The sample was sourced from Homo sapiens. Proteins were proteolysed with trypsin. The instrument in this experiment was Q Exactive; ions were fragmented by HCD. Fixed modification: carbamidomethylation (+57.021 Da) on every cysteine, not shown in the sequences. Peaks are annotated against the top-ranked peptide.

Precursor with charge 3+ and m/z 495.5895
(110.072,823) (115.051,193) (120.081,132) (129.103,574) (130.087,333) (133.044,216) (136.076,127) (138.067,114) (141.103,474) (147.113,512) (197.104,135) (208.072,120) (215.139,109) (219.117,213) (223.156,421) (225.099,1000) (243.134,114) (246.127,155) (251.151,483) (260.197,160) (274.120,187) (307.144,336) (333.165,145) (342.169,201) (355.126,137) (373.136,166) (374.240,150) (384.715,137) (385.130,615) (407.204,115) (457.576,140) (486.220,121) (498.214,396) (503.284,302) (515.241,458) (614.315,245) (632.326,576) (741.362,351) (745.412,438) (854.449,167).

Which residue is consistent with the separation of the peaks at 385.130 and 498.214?
Gap: 113.084 | Match: leucine or isoleucine (L/I) | Residue mass: 113.084

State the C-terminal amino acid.
Lysine (K)

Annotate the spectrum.
110.072 imm. H
129.103 y1-H2O
130.087 y1-NH3
133.044 imm. C(cam)
147.113 y1
197.104 a2
215.139 LE-CO internal
225.099 b2
243.134 LE internal
246.127 CL-CO internal
260.197 y2
274.120 CL internal
355.126 EEN-H2O internal
373.136 EEN internal
374.240 y3
385.130 b3
486.220 LEEN internal
498.214 b4
503.284 y4
614.315 y5-H2O
632.326 y5
745.412 y6

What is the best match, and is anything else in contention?
SHCLK(gg)LEENIK [0.99]